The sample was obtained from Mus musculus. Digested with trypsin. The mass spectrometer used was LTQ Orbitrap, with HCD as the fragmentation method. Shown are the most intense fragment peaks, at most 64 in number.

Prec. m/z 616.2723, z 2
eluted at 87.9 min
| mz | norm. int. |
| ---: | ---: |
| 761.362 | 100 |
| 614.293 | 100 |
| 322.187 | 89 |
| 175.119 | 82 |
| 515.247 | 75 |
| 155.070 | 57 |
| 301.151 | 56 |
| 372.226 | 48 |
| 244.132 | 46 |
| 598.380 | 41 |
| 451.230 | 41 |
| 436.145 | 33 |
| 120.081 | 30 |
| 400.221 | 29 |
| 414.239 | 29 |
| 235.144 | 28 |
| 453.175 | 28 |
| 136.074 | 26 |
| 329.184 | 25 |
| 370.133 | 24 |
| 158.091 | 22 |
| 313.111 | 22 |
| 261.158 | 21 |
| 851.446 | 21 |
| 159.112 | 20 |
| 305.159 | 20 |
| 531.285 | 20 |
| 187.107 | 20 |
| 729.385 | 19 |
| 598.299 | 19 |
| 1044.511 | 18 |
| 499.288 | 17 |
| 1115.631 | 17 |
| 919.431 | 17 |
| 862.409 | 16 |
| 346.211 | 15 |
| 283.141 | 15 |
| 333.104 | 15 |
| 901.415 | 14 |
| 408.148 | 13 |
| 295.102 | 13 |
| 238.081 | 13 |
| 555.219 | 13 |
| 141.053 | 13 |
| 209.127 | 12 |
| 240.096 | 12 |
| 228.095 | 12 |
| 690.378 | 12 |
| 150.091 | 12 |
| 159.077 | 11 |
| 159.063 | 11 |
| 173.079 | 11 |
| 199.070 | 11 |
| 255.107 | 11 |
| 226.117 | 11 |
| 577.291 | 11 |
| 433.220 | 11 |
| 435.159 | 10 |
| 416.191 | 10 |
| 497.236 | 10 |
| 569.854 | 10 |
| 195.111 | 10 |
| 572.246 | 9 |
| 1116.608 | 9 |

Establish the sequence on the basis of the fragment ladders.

Neutral mass 1230.530 Da (precursor m/z 616.2723, 2+).

The y ions, taken from the C-terminus, build up from water plus a proton (19.018):
y1 175.119: +156.101 = R
y2 322.187: +147.068 = F
y3 451.230: +129.043 = E
y4 614.293: +163.063 = Y
y5 761.362: +147.069 = F
y6 862.409: +101.047 = T
y7 919.431: +57.022 = G
From the final y ion to the full peptide (MH+): 312.11 = unidentified residues

b ladder from the N-terminus, baseline proton = 1.007:
b? 199.070: +198.063 = unidentified residues
b? 313.111: +114.041 = N
b? 370.133: +57.022 = G

The steps fix [198.063]NGTFYEFR, where a mass stands for residues that they leave open.

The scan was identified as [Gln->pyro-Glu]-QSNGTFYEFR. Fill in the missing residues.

[Gln->pyro-Glu]-QS accounts for the 198.063 gap (calc. 198.064).
The whole peptide comes to 1230.531 Da, against 1230.530 measured.

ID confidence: confident
Peaks accounted for: y1 175.119, y2 322.187, y3 451.230, y4 614.293, y5 761.362, y6 862.409, y7 919.431, b2 199.070, b3 313.111, b4 370.133, y1-NH3 158.091, y2-NH3 305.159, y3-H2O 433.220, y7-H2O 901.415, b3-H2O 295.102, b5-H2O 453.175, internal-GT 159.077, immonium F 120.081, immonium Y 136.074